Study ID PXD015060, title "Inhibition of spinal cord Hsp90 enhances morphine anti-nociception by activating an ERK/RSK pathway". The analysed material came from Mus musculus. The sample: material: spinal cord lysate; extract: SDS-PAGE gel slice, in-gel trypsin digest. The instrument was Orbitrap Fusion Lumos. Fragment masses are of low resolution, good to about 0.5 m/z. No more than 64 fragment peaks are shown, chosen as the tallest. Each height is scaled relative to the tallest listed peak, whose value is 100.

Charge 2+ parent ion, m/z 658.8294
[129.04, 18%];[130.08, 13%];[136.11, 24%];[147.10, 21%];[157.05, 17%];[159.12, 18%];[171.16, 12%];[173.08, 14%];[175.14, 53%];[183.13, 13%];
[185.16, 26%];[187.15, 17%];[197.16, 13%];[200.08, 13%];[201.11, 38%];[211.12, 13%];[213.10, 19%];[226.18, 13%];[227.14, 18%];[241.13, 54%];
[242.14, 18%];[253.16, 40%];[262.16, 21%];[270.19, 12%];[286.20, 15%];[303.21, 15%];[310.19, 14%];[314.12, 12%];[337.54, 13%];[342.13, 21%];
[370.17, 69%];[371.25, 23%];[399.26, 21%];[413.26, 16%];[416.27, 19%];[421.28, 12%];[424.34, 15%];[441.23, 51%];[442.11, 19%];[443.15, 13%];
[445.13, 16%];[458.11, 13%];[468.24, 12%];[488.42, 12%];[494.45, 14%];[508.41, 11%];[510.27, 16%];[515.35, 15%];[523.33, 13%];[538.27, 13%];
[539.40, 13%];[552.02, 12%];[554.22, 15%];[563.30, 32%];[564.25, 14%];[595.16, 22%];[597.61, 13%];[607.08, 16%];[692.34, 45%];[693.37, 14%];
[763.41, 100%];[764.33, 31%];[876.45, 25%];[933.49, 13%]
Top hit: [-17.0265]-QEEALAEFLQR - very high
Mods: ammonia loss on the N-terminus
Formula: C58H89N15O20
Mass error: +2.6 ppm
Explained intensity: 49%
Bonds covered: 9 of 10
From protein: Vacuolar protein sorting-associated protein 18 homolog (Vps18, Q8R307)
Taxon: Mus musculus
Order not shown by the fragments: Q1-E2
Explained peaks: 175.14 -> y1 | 303.21 -> y2 | 416.27 -> y3 | 563.30 -> y4 | 692.34 -> y5 | 763.41 -> y6 | 876.45 -> y7 | 241.13 -> b2 | 370.17 -> b3 | 441.23 -> b4 | 554.22 -> b5 | 286.20 -> y2-NH3 | 399.26 -> y3-NH3 | 213.10 -> a2 | 342.13 -> a3 | 413.26 -> a4 | 371.25 -> b3 iso1 | 442.11 -> b4 iso1 | 564.25 -> y4 iso1 | 693.37 -> y5 iso1 | 764.33 -> y6 iso1